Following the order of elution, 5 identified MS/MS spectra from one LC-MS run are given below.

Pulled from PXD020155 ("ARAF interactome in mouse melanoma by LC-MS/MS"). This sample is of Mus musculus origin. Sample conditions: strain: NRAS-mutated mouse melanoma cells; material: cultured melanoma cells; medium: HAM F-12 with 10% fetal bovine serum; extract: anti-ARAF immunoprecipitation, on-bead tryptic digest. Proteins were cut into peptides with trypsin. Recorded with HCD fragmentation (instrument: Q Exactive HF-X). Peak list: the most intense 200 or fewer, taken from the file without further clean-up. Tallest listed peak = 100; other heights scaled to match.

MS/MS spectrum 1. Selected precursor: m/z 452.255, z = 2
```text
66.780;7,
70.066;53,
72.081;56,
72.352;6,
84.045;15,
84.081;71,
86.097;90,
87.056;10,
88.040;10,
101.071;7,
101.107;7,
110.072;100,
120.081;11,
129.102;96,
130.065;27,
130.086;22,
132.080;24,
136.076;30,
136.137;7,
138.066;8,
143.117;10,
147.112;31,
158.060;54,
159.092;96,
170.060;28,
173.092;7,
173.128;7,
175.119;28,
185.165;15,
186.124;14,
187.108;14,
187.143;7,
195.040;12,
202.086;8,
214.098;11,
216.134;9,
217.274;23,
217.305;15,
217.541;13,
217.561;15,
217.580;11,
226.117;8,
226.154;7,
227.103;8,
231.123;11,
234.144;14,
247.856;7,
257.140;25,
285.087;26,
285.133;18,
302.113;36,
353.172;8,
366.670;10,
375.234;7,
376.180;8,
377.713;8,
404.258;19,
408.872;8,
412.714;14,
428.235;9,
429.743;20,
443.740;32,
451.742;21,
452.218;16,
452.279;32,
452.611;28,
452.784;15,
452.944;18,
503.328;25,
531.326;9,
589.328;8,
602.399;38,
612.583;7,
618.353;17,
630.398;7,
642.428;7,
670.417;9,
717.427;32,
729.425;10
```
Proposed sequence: WDVVTRK
Confidence: almost certain
PTMs: none
Calculated monoisotopic mass: 902.4974 Da
Residues the ladder does not order: T5-R6
Fragment ions: [(129.102, "y1-H2O"), (159.092, "imm. W"), (84.081, "imm. K-NH3"), (72.081, "imm. V"), (602.399, "y5"), (302.113, "b2"), (443.740, "prec-NH3^2"), (717.427, "y6"), (147.112, "y1"), (503.328, "y4"), (130.086, "y1-NH3"), (404.258, "y3"), (88.040, "imm. D"), (101.107, "imm. K")]

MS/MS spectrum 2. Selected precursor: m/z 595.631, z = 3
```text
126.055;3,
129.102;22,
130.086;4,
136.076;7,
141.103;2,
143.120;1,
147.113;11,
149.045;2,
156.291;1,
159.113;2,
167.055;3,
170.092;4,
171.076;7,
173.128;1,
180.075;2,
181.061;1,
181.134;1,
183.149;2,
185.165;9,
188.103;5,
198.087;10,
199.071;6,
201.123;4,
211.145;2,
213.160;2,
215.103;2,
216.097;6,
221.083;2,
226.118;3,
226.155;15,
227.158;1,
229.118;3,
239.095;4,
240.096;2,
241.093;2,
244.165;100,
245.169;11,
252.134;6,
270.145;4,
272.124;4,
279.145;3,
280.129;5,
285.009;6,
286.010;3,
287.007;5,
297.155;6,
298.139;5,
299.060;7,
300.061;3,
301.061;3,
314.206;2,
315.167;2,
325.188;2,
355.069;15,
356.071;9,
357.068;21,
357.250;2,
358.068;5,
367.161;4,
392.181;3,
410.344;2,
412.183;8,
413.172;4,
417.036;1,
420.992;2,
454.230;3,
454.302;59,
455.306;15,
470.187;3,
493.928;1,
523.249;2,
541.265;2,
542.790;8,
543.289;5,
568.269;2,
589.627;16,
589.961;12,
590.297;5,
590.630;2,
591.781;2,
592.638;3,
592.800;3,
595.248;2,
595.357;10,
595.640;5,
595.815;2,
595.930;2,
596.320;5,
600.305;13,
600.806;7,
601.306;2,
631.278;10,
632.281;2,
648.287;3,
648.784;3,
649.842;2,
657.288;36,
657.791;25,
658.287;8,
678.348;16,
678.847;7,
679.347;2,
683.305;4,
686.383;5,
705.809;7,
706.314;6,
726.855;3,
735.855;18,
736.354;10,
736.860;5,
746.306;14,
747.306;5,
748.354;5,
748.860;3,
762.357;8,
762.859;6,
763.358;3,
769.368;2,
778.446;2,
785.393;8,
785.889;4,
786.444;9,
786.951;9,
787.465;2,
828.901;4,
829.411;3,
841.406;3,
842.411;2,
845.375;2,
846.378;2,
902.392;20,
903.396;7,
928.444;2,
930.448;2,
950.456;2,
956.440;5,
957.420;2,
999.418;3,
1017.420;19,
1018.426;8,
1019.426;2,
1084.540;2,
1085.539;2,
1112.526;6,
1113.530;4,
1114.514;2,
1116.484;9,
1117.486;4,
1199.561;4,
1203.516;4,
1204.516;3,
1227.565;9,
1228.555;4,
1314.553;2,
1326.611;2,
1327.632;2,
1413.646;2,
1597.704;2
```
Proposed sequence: QSVDGVDSGRGTGDPLPK
Confidence: almost certain
PTMs: none
Calculated monoisotopic mass: 1783.8701 Da
Residues the ladder does not order: S8-D14
Fragment ions: [(244.165, "y2"), (454.302, "y4"), (657.288, "b14-H2O^2"), (657.791, "b14-H2O^2 isotope"), (129.102, "y1-H2O"), (735.855, "y15^2"), (678.348, "y14^2"), (589.627, "prec-H2O^3"), (226.155, "y2-H2O"), (455.306, "y4 isotope"), (600.305, "y12^2"), (589.961, "prec-H2O^3 isotope"), (147.113, "y1"), (245.169, "y2 isotope"), (736.354, "y15^2 isotope"), (198.087, "b2-H2O"), (542.790, "y11^2"), (762.357, "b16-H2O^2"), (785.393, "y16^2"), (658.287, "b14-H2O^2 2nd isotope"), (412.183, "b4-H2O"), (678.847, "y14^2 isotope"), (705.809, "b15-H2O^2"), (600.806, "y12^2 isotope"), (297.155, "b3-H2O"), (216.097, "b2"), (706.314, "b15-H2O^2 isotope"), (199.071, "b2-NH3"), (762.859, "b16-H2O^2 isotope"), (543.289, "y11^2 isotope"), (736.860, "y15^2 2nd isotope"), (590.297, "prec-H2O^3 2nd isotope"), (298.139, "b3-NH3"), (188.103, "a2"), (130.086, "y1-NH3"), (683.305, "b7-H2O"), (785.889, "y16^2 isotope"), (413.172, "b4-NH3"), (828.901, "y17^2"), (272.124, "internal VDG"), (726.855, "y15-H2O^2"), (470.187, "b5-NH3"), (763.358, "b16-H2O^2 2nd isotope"), (679.347, "y14^2 2nd isotope"), (183.149, "internal PL-CO"), (215.103, "internal VD"), (649.842, "y13^2"), (211.145, "internal PL"), (315.167, "b3"), (568.269, "b6-H2O"), (357.250, "y3"), (590.630, "prec-H2O^3 3rd isotope"), (601.306, "y12^2 2nd isotope"), (1314.553, "b14-NH3"), (227.158, "y2-H2O isotope")]

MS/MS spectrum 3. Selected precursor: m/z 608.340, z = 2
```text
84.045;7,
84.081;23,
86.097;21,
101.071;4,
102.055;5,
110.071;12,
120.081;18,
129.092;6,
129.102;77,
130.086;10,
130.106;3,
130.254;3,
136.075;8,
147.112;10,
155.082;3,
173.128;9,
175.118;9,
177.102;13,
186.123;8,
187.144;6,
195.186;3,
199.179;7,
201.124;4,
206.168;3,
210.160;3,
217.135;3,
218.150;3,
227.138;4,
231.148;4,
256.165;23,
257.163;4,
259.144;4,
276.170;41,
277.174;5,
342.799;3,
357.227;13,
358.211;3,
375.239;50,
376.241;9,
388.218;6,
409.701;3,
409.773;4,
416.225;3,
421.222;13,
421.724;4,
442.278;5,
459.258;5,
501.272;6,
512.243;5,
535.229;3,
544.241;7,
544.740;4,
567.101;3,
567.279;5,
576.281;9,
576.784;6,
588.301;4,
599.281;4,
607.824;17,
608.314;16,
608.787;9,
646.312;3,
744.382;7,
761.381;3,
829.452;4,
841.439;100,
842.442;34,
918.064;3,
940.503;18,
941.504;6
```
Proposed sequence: FKVPGVEASGPK
Confidence: almost certain
PTMs: none
Calculated monoisotopic mass: 1214.6659 Da
Residues the ladder does not order: F1-K2, G5-V6, S9-P11
Fragment ions: [(841.439, "y9"), (129.102, "y1-H2O"), (375.239, "b3"), (276.170, "b2"), (842.442, "y9 isotope"), (84.081, "imm. K-NH3"), (940.503, "y10"), (120.081, "imm. F"), (421.222, "y9^2"), (357.227, "b3-H2O"), (130.086, "y1-NH3"), (147.112, "y1"), (376.241, "b3 isotope"), (744.382, "y8"), (84.045, "imm. E-H2O"), (941.504, "y10 isotope"), (388.218, "y4"), (277.174, "b2 isotope"), (102.055, "imm. E"), (459.258, "y5"), (227.138, "y2-NH3"), (588.301, "y6"), (421.724, "y9^2 isotope"), (259.144, "b2-NH3"), (155.082, "internal PG"), (130.106, "y1-H2O isotope"), (358.211, "b3-NH3")]

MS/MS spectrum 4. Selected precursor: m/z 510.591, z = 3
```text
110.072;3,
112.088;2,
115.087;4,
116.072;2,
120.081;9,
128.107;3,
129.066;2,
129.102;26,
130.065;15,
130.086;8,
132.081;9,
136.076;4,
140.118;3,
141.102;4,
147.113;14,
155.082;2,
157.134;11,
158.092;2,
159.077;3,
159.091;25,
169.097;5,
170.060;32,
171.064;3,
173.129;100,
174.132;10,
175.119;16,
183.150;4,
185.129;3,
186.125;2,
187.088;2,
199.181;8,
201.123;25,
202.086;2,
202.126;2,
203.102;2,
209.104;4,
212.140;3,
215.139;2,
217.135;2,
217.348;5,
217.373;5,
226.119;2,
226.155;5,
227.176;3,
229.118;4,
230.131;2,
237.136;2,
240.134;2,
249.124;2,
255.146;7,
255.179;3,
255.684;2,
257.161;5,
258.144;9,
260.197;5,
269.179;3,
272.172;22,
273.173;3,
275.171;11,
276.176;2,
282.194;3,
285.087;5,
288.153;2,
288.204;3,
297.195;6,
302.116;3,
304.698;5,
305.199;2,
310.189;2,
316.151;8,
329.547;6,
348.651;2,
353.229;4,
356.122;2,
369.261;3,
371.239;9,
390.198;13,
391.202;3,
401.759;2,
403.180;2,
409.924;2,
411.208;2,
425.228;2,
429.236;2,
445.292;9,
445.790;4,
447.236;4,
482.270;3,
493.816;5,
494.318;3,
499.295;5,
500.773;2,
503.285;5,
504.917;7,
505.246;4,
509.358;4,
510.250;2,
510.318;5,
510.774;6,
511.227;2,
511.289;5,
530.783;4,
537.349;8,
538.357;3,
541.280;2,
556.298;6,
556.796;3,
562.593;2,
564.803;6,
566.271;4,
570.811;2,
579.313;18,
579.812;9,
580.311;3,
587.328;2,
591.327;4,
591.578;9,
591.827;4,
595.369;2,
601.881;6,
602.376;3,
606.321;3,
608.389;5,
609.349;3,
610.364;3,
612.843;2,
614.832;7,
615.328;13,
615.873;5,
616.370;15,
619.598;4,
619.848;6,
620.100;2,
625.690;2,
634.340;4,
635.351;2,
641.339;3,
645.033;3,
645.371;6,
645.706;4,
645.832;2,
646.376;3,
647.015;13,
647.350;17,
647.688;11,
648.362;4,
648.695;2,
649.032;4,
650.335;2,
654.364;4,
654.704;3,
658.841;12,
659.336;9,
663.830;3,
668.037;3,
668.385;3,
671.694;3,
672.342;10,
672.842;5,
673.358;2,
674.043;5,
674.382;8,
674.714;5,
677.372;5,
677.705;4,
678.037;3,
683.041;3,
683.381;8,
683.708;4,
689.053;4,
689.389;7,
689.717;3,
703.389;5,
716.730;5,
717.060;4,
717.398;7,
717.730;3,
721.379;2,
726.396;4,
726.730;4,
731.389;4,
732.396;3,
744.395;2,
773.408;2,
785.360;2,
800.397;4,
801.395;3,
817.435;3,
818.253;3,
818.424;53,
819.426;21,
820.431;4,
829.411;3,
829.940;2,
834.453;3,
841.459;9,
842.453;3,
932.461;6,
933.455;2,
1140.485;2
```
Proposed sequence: WDAPKDNGGSEILK
Confidence: highly likely
PTMs: none
Calculated monoisotopic mass: 1528.7522 Da
Residues the ladder does not order: G8-I12
Fragment ions: [(129.102, "y1-H2O"), (159.091, "imm. W"), (579.313, "y11^2"), (147.113, "y1"), (672.342, "y13^2"), (579.812, "y11^2 isotope"), (130.086, "y1-NH3"), (614.832, "y12^2"), (504.917, "prec-NH3^3"), (932.461, "y9"), (260.197, "y2"), (703.389, "y7"), (672.842, "y13^2 isotope"), (530.783, "y10^2"), (800.397, "y8-NH3"), (801.395, "y8-NH3 isotope"), (663.830, "y13-NH3^2"), (580.311, "y11^2 2nd isotope"), (606.321, "y12-NH3^2"), (817.435, "y8"), (302.116, "b2"), (348.651, "b6-NH3^2")]
Looks chimeric with: TVSDLIDQK (2+, m/z 509.77): b2 201.123, y2 275.171, b3 288.153, y3 390.198, b4 403.180, y4 503.285, y6 731.389, y7 818.424

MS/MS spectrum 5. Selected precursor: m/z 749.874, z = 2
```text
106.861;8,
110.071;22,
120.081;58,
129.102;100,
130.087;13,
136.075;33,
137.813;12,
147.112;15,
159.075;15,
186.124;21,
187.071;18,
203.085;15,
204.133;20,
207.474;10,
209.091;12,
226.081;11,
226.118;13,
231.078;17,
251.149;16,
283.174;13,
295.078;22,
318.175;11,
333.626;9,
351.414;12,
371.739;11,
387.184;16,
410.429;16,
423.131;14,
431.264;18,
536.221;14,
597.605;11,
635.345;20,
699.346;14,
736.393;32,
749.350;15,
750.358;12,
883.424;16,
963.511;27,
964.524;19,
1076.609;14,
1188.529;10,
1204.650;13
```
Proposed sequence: M[Oxidation]M[Oxidation]QINLTGFLNGK
Confidence: almost certain
PTMs: oxidation on M1 and oxidation on M2
Calculated monoisotopic mass: 1497.7320 Da
Residues the ladder does not order: N5-L6, G8-F9
Fragment ions: [(129.102, "y1-H2O"), (120.081, "imm. F"), (736.393, "y7"), (963.511, "y9"), (295.078, "b2"), (186.124, "y2-H2O"), (204.133, "y2"), (635.345, "y6"), (431.264, "y4"), (231.078, "b2-CH4SO"), (147.112, "y1"), (536.221, "b4"), (423.131, "b3"), (699.346, "b6-CH4SO"), (1076.609, "y10"), (1204.650, "y11"), (130.087, "y1-NH3"), (318.175, "y3")]